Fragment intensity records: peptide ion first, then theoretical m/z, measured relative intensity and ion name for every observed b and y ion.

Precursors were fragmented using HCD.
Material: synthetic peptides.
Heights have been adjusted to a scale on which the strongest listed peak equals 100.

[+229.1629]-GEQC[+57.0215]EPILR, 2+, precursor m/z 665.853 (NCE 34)
175.119 100 y1
287.192 11 b1
288.203 10 y2
401.287 1 y3
416.234 26 b2
498.340 87 y4
544.293 20 b3
627.382 5 y5
704.323 16 b4
787.413 5 y6
833.366 58 b5
915.472 9 y7
930.419 5 b6
1043.503 16 b7
1044.514 10 y8
1156.587 9 b8

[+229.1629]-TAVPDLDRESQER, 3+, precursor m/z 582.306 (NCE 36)
175.119 27 y1
304.162 2 y2
331.218 7 b1
402.255 24 b2
402.702 35 y6^2
432.220 2 y3
460.215 2 y7^2
501.323 46 b3
516.757 100 y8^2
519.252 10 y4
549.311 4 b8^2
613.833 2 b9^2
622.797 8 y10^2
648.295 12 y5
657.349 3 b10^2
672.331 2 y11^2
707.850 8 y12^2
713.403 49 b5
721.378 7 b11^2
785.899 16 b12^2
804.396 2 y6
826.487 1 b6
941.514 7 b7
1244.587 2 y10

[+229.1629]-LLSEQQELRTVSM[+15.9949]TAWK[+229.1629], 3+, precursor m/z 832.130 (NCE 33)
343.254 50 b1
376.276 50 y1
456.338 33 b2
562.355 33 y2
633.392 33 y3
663.883 17 b9^2
672.413 17 b4
719.408 33 y10^2
734.440 17 y4
800.472 100 b5
1057.573 33 b7
1076.567 17 y16^2

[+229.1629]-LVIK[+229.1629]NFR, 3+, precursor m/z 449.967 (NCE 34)
175.119 59 y1
322.187 6 y2
343.254 29 b1
397.248 6 y4^2
436.230 5 y3
442.323 47 b2
453.790 16 y5^2
456.836 91 b4^2
503.324 46 y6^2
513.857 100 b5^2
555.407 9 b3
587.392 57 b6^2
793.488 2 y4
1005.641 2 y6

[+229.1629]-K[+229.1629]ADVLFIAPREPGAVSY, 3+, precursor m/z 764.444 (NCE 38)
182.081 17 y1
269.113 15 y2
294.218 3 b1^2
329.736 2 b2^2
387.250 100 b3^2
436.784 23 b4^2
493.326 37 b5^2
566.860 32 b6^2
587.428 3 b1
593.293 4 y6
623.402 11 b7^2
658.921 9 b8^2
773.492 11 b3
785.498 2 b10^2
850.019 2 b11^2
872.561 5 b4
927.056 3 b13^2
962.575 12 b14^2
975.489 11 y9
985.645 5 b5
1012.109 2 b15^2
1046.526 9 y10
1132.713 4 b6
1159.611 5 y11
1245.797 2 b7
1306.679 5 y12
1316.834 2 b8
1419.763 3 y13
1518.832 3 y14

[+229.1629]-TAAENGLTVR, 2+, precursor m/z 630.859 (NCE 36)
175.119 85 y1
274.187 11 y2
331.218 32 b1
375.235 7 y3
402.255 29 b2
473.292 38 b3
488.319 3 y4
545.341 16 y5
602.335 56 b4
659.383 46 y6
716.378 25 b5
773.399 100 b6
788.426 14 y7
859.463 32 y8
886.483 42 b7
930.500 47 y9
987.531 32 b8

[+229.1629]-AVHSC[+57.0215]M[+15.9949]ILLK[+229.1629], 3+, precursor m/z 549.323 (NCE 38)
269.171 32 b3^2
301.207 12 b1
312.687 26 b4^2
376.276 80 y1
392.702 64 b5^2
400.276 37 b2
466.220 86 b6^2
489.360 100 y2
522.762 18 b7^2
537.335 27 b3
579.304 3 b8^2
602.444 75 y3
624.367 11 b4
715.528 19 y4
784.397 3 b5
862.563 2 y5
931.433 1 b6